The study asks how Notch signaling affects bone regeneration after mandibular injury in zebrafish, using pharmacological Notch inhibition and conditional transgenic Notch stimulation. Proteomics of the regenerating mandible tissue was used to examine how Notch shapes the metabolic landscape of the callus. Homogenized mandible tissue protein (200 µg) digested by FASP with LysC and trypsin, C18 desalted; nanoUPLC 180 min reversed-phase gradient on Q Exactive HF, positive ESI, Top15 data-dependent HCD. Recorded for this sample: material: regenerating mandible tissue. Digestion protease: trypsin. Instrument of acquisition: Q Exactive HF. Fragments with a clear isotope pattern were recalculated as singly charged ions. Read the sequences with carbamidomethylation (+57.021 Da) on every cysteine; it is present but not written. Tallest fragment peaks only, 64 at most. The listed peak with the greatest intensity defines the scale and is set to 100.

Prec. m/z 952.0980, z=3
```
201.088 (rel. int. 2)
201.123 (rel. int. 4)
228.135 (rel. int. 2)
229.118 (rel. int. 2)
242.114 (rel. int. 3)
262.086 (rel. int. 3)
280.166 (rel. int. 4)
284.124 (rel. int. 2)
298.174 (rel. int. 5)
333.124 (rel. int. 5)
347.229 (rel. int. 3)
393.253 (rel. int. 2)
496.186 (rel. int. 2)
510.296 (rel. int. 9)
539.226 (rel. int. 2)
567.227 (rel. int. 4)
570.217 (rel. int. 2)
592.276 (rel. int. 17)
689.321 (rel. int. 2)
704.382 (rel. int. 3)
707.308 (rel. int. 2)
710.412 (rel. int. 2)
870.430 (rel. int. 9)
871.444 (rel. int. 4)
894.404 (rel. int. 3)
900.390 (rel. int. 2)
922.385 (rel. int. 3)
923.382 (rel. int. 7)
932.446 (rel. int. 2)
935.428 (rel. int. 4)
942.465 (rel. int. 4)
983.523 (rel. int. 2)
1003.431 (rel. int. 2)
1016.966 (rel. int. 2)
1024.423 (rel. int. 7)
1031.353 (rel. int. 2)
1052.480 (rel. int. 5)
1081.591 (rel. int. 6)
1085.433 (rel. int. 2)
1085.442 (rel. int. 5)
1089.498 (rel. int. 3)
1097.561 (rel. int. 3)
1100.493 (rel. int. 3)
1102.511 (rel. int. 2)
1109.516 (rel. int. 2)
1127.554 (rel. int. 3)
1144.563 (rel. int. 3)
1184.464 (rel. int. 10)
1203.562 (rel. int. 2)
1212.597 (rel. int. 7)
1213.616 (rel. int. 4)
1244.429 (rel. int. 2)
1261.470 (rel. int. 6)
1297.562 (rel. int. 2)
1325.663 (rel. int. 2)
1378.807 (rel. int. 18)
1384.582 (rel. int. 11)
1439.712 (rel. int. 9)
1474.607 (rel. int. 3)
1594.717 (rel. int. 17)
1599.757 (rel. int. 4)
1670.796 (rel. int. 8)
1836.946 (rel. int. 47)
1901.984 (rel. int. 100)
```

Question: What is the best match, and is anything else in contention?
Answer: TCAYAPSGNYVACGGLDNICSIYSLK
Conf.: 99%

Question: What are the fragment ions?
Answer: b2 262.086 | b3 333.124 | y3 347.229 | b4 496.186 | y4 510.296 | a5 539.226 | b5 567.227 | y6 710.412 | y7 870.430 | b9 922.385 | y8 983.523 | y19^2+ 1052.480 | b10 1085.433 | y9 1097.561 | y10 1212.597 | y11 1325.663 | y13 1439.712 | y14 1599.757 | y15 1670.796

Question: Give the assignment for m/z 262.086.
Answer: m/z 262.086: b2, the first 2 residues (TC), charge 1+.

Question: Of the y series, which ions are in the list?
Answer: y3, y4, y6, y7, y8, y9, y10, y11, y13, y14, y15 and y19.

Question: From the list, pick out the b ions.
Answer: b2, b3, b4, b5, b9 and b10.

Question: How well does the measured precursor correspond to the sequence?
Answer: theoretical_mz=952.0997; error=-1.8 ppm.